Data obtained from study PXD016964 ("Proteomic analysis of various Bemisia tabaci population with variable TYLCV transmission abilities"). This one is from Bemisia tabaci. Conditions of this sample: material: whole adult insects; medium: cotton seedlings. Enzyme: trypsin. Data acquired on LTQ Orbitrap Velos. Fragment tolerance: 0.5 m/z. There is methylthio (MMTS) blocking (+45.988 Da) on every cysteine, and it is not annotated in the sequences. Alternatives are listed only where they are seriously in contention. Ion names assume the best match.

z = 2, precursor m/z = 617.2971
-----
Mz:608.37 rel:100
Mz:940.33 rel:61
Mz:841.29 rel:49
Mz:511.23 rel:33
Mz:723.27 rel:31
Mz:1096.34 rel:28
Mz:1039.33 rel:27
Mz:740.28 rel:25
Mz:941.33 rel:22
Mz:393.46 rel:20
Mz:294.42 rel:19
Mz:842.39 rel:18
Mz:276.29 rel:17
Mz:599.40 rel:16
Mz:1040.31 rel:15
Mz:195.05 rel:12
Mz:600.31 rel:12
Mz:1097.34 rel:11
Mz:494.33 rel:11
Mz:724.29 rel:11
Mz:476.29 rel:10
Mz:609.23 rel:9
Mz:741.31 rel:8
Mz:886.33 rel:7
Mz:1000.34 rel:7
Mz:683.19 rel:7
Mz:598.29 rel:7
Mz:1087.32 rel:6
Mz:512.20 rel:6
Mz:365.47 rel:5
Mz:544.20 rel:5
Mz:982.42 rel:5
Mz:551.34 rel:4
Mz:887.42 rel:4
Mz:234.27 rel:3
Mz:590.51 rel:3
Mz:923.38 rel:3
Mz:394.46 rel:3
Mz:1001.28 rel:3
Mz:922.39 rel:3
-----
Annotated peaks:
608.37: precursor-H2O²⁺
940.33: y9
841.29: y8
511.23: y4
723.27: b8
1096.34: y11
1039.33: y10
740.28: y7
941.33: y9 iso1
393.46: b4
842.39: y8 iso1
276.29: b6²⁺ or b3-H2O
1040.31: y10 iso1
195.05: b2
1097.34: y11 iso1
494.33: b5
724.29: b8 iso1
476.29: b5-H2O
741.31: y7 iso1
886.33: b9
1000.34: b10
683.19: y6
1087.32: b11
512.20: y4 iso1
544.20: b11²⁺
982.42: b10-H2O
551.34: b6
887.42: b9 iso1
234.27: y2
923.38: y9-NH3
394.46: b4 iso1
1001.28: b10 iso1
922.39: y9-H2O
Hits:
- HGVVTGGDYNSK (prob. 99%)
Theoretical neutral mass: 1232.5786 Da; Mass error: +0.9 ppm; Explained intensity: 89%; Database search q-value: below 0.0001; Measured neutral mass: 1232.580 Da; Order not fixed by the main ion series: G7-D8